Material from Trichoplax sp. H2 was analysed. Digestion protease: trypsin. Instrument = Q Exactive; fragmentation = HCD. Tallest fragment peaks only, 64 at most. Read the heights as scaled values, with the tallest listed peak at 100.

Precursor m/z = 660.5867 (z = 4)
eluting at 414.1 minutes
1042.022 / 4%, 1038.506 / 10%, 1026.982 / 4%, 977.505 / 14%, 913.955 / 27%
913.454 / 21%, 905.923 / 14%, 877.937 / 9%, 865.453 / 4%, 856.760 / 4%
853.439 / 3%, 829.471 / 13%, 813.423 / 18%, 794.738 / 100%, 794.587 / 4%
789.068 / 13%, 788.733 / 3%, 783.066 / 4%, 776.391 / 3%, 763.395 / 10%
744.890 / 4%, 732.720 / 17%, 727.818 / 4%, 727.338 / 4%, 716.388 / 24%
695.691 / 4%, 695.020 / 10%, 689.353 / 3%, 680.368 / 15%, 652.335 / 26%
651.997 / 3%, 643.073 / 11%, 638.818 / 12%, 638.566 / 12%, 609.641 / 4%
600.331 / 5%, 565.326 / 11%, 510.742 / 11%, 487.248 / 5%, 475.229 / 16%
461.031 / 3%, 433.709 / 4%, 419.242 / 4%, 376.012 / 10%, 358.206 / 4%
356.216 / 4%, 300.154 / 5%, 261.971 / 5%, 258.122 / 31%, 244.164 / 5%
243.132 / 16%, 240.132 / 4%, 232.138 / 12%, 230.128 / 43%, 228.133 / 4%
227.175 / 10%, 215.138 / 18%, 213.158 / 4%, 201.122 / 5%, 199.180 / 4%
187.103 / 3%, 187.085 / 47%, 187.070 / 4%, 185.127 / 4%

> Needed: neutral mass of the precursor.
Subtract 1.00728 from the m/z and multiply the result by 4: 2638.318 Da.

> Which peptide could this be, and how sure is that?
AWGELEKAEHETELALRQEIMR
Reliability: very strong
Other contenders: nothing close

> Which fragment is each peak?
* 185.127 = int LA
* 187.070 = int GE
* 215.138 = int EL-CO
* 230.128 = a(2)
* 243.132 = int EL
* 258.122 = b(2)
* 300.154 = int GEL
* 419.242 = y(3)
* 565.326 = y(9)^2
* 651.997 = y(16)^3
* 680.368 = y(11)^2
* 695.020 = y(17)^3
* 732.720 = y(18)^3
* 744.890 = y(12)^2
* 794.738 = y(20)^3
* 813.423 = y(13)^2
* 856.760 = y(21)^3
* 877.937 = y(14)^2
* 913.454 = y(15)^2
* 913.955 = y(15)^2+i
* 977.505 = y(16)^2
* 1042.022 = y(17)^2
Further peaks fit a co-eluting peptide: GITWGPDTLFQYLENPK/3 at m/z 660.34, with y(2) 244.164, y(3) 358.206, y(4) 487.248, y(5) 600.331, b(7) 727.338, y(6) 763.395